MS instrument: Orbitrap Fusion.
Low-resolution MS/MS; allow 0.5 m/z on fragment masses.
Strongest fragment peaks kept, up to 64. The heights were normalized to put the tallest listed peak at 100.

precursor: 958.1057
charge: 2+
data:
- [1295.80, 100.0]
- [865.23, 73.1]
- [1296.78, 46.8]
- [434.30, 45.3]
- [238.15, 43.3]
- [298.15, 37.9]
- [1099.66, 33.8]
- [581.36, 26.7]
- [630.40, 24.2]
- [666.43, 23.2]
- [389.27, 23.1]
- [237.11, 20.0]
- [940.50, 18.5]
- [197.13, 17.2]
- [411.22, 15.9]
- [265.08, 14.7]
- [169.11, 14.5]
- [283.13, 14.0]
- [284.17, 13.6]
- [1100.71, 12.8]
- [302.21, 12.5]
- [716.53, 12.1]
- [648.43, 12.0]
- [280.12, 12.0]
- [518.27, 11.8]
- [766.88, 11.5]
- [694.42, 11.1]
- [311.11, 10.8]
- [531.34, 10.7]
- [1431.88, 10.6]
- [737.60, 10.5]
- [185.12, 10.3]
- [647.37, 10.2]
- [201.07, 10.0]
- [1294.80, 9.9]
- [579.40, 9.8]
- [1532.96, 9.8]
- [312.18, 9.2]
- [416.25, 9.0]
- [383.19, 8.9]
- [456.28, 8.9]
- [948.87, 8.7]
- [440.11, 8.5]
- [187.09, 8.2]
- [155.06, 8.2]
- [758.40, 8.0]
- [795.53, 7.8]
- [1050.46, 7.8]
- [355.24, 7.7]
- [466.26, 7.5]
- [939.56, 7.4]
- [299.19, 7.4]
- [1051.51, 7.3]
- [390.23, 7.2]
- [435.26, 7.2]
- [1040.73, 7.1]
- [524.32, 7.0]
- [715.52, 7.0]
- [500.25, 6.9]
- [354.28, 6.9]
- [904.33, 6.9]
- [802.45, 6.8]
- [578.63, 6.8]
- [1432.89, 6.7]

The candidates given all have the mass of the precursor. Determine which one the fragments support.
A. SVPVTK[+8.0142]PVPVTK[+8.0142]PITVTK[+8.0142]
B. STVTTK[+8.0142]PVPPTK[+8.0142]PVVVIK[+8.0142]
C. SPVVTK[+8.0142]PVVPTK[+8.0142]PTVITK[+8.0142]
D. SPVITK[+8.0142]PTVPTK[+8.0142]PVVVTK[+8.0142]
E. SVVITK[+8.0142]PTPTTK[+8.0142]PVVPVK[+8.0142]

A, which is SVPVTK[+8.0142]PVPVTK[+8.0142]PITVTK[+8.0142]. Matched b and y ion counts: 16 for A, 3 for B, 13 for C, 5 for D and 5 for E.

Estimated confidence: 0.99
Fragment assignments:
ion	m/z
y(12)	1295.80
y(16)^2+	865.23
y(12) M+1	1296.78
y(2)-18	238.15
y(10)	1099.66
y(6)	666.43
b(2)-18	169.11
y(10) M+1	1100.71
y(13)^2+	716.53
y(6)-18 or y(12)^2+	648.43
y(14)^2+	766.88
y(13)	1431.88
y(14)	1532.96
b(4)	383.19
y(4)	456.28
precursor-18^2+	948.87
b(2)	187.09
y(1)	155.06
b(5)-18	466.26
y(7)	802.45
y(13) M+1	1432.89